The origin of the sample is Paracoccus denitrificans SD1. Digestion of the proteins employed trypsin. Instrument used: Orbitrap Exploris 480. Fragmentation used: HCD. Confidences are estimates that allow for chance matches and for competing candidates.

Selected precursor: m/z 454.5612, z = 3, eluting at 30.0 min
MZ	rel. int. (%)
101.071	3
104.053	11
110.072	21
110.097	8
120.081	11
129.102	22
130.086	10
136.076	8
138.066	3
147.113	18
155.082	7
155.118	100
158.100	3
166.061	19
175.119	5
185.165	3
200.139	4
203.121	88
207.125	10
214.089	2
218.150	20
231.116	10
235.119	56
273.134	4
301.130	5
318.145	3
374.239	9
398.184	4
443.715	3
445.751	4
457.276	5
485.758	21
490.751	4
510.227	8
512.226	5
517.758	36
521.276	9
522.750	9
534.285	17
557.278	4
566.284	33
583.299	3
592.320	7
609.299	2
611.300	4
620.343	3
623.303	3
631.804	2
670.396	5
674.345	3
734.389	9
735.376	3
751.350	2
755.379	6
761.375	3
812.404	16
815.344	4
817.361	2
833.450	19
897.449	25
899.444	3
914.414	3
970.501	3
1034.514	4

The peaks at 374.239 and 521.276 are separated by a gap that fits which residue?
The gap amounts to 147.037; the matching residue is methionine (M) with oxidation at residue mass 147.035.

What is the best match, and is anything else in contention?
VMPHYNVM(ox)GVAK, 0.99

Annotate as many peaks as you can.
immonium M 104.05 | immonium H 110.07 | y1-18 129.10 | y1-17 130.09 | immonium Y 136.08 | y1 147.11 | y2-18 200.14 | a2 203.12 | int(PH-28) 207.13 | y2 218.15 | b2 231.12 | int(PH) 235.12 | int(HY-28) 273.13 | int(HY) 301.13 | y4 374.24 | int(PHY) 398.18 | y5-64 457.28 | y9-64(2+) 485.76 | int(PHYN) 512.23 | y9(2+) 517.76 | y5 521.28 | y10-64(2+) 534.29 | y10(2+) 566.28 | y6 620.34 | y11(2+) 631.80 | y7 734.39 | y8-64 833.45 | y8 897.45 | y9 1034.51

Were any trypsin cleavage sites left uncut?
None were missed.

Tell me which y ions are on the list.
y1, y2, y4, y5, y6, y7, y8, y9, y10 and y11.

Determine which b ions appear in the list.
b2.